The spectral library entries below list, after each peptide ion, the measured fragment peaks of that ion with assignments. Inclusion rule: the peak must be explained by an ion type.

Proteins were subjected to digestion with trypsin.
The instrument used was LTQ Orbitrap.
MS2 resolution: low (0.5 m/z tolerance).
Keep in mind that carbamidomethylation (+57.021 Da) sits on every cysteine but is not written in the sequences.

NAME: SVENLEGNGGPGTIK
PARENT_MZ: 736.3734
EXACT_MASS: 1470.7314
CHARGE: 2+
260.29[6] <y2>
361.32[6] <y3>
515.35[22] <y5 or a5>
525.31[7] <b5-H2O>
543.41[21] <b5>
572.47[18] <y6>
629.42[16] <y7>
643.46[25] <y13 2+>
654.28[5] <b6-H2O>
655.34[6] <b6-NH3>
672.45[18] <b6>
727.37[100] <prec-H2O 2+>
800.45[51] <y9>
826.31[8] <b8-NH3>
883.58[4] <b9-NH3>
900.58[3] <b9>
912.57[4] <y10-NH3>
929.51[33] <y10>
939.57[8] <b10-H2O>
957.61[8] <b10>
1042.50[4] <y11>
1093.52[3] <b12-H2O>
1111.69[4] <b12>
1156.81[15] <y12>
1194.70[4] <b13-H2O>
1195.54[8] <b13-NH3>
1212.57[7] <b13>
1285.64[3] <y13>
1307.70[5] <b14-H2O>
1308.81[6] <b14-NH3>
1325.52[19] <b14>
Chance of being right: 0.99

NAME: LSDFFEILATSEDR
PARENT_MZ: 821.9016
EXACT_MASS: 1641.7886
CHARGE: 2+
419.23[9] <y3>
463.24[9] <b4>
506.44[26] <y4>
607.42[39] <y5>
678.43[54] <y6>
813.02[100] <prec-H2O 2+>
852.46[15] <b7>
1036.84[17] <b9>
1119.62[10] <b10-H2O>
1137.44[8] <b10>
1180.69[13] <y10>
1206.77[12] <b11-H2O>
Chance of being right: 0.99

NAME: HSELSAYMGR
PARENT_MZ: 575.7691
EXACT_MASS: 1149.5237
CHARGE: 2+
225.08[3] <b2>
467.40[3] <b4>
566.93[100] <prec-H2O 2+>
684.36[4] <y6>
797.35[4] <y7>
926.48[8] <y8>
927.63[1] <y8 isotope>
1013.54[7] <y9>
1014.70[2] <y9 isotope>
Chance of being right: 0.99